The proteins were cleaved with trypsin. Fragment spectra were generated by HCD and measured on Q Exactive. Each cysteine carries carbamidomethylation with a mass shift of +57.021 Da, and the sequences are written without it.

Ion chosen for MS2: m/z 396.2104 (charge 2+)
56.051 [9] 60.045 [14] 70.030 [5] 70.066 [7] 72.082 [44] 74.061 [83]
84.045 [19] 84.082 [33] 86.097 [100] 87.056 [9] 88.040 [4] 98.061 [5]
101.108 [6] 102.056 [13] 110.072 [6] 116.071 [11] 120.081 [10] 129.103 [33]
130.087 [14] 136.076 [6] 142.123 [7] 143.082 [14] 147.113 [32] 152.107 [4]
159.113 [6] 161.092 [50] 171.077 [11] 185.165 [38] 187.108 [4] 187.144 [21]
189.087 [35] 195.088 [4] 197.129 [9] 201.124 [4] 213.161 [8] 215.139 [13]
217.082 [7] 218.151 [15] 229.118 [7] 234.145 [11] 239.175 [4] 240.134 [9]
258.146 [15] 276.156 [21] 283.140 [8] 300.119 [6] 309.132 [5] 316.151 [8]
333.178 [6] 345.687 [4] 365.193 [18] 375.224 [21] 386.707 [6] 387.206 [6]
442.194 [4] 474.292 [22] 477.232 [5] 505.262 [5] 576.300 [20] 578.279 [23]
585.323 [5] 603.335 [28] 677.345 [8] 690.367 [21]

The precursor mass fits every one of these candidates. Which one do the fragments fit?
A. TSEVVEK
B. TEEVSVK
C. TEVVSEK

Answer: A

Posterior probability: 0.99
What each peak is: a1 (74.061) | a2 (161.092) | immonium V (72.082) | b2 (189.087) | y1-H2O (129.103) | immonium K-NH3 (84.082) | y1 (147.113) | y5 (603.335) | y4 (474.292) | y3 (375.224) | y2 (276.156) | y6 (690.367) | immonium E-H2O (84.045) | y2-H2O (258.146) | immonium S (60.045) | y1-NH3 (130.087) | immonium E (102.056) | b2-H2O (171.077) | int SEV (316.151) | int EV (229.118) | int SE (217.082) | b3-H2O (300.119) | precursor-H2O^2+ (387.206) | immonium K (101.108) | y5-H2O (585.323) | int EV-CO (201.124) | y6^2+ (345.687)